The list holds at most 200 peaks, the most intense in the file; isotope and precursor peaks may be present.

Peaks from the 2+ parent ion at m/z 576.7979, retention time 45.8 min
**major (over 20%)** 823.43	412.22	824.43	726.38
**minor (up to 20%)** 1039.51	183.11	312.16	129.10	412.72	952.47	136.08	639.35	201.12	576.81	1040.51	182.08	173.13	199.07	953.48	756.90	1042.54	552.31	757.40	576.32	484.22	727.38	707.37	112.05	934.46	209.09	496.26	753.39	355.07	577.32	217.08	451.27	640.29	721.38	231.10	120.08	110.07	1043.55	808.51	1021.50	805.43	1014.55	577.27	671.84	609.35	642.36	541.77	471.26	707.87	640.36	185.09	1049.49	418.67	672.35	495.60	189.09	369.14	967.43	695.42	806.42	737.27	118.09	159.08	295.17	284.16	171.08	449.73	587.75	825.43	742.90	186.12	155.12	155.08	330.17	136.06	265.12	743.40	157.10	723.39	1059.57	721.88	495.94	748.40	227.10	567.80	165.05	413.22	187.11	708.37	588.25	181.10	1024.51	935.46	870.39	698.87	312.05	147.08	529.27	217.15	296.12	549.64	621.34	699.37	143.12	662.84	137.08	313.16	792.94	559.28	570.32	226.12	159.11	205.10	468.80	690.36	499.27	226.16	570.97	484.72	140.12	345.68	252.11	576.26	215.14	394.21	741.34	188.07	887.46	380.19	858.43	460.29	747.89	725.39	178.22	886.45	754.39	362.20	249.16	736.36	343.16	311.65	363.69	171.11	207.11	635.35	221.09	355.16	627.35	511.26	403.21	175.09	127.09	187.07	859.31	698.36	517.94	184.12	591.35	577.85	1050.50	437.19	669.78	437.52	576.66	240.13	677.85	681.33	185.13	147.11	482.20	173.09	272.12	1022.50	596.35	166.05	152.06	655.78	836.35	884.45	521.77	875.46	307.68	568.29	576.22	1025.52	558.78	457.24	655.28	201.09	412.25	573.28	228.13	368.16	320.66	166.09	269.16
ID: LSEPSSTRIY [99%]
Molecular formula: C50H81N13O18 | Monoisotopic mass: 1151.5823 Da | Precursor mass error: -0.9 ppm | Matched intensity: 60% | Cleavages seen: 9 of 9 | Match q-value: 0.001 | Protein match: Carbamoyl-phosphate synthase [ammonia], mitochondrial (CPS1, P31327) | Protein positions: 843-852 | Taxon: Homo sapiens
Interpreted peaks:
ion	m/z
imm. Y	136.08
imm. Y iso1	137.08
PS-CO internal	157.10
ST-H2O internal	171.08
a2	173.13
y1	182.08
b2-H2O	183.11
b2-H2O iso1	184.12
PS internal	185.09
ST internal	189.09
SE-H2O internal	199.07
b2	201.12
EP-H2O internal	209.09
SE internal	217.08
EP internal	227.10
PSS internal	272.12
y2	295.17
b3-H2O	312.16
b3-H2O iso1	313.16
b3	330.17
y6²⁺	363.69
y7-H2O²⁺	403.21
y7²⁺	412.22
y7²⁺ iso1	412.72
y7²⁺ iso2	413.22
y3	451.27
y9-H2O²⁺	511.26
PSSTR internal	529.27
y4	552.31
parent-H2O²⁺	567.80
parent-H2O²⁺ iso1	568.29
y5-H2O	621.34
y5	639.35
PSSTRI internal	642.36
y6	726.38
y6 iso1	727.38
y7-H2O	805.43
y7-H2O iso1	806.42
y7	823.43
y7 iso1	824.43
y7 iso2	825.43
b8	858.43
y8-H2O	934.46
y8-H2O iso1	935.46
y8	952.47
y8 iso1	953.48
y9-H2O	1021.50
y9-H2O iso1	1022.50
y9	1039.51
y9 iso1	1040.51

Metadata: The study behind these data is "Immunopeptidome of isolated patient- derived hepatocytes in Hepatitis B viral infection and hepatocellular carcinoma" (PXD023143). The sample analysed here came from Homo sapiens. The sample: extract: HLA-I bound peptides (immunoprecipitation). Data were acquired on peptides that had not been treated with a protease. The instrument in this experiment was Orbitrap Fusion Lumos; ions were fragmented by HCD.